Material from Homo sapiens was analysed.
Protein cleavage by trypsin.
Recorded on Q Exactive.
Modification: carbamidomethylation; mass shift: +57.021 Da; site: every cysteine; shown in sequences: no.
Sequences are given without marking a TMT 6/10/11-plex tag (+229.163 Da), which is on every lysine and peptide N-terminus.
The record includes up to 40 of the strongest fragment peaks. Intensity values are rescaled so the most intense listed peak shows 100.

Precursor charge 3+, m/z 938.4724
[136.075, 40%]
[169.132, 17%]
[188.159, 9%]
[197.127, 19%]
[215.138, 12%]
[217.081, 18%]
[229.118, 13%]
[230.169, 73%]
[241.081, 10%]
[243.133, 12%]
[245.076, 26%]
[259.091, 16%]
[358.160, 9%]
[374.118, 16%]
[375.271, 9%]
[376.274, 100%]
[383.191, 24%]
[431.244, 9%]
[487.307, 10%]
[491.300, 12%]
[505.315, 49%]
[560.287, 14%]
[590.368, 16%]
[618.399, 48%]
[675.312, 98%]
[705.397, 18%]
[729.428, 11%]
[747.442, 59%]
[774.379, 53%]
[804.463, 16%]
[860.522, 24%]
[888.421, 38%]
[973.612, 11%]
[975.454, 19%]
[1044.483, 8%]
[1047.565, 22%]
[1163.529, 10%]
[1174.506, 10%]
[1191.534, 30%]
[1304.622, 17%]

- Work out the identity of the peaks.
  m/z 136.075: Y immonium
m/z 215.138: int(EL-CO)
m/z 217.081: int(SE)
m/z 229.118: int(LD)
m/z 230.169: tag ion
m/z 241.081: int(EE-H2O)
m/z 243.133: int(EL)
m/z 245.076: int(ED)
m/z 259.091: int(EE)
m/z 358.160: int(ELD)
m/z 374.118: int(DEE)
m/z 376.274: y1
m/z 431.244: b2
m/z 487.307: y6^2
m/z 505.315: y2
m/z 560.287: b3
m/z 618.399: y3
m/z 675.312: b4
m/z 729.428: y4-H2O
m/z 747.442: y4
m/z 774.379: b5
m/z 860.522: y5
m/z 888.421: b6
m/z 973.612: y6
m/z 975.454: b7
m/z 1044.483: b8-H2O
m/z 1163.529: a9
m/z 1174.506: b9-NH3
m/z 1191.534: b9
m/z 1304.622: b10

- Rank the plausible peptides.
  1. SNEDVNSSELDEEYLIELEK	near certain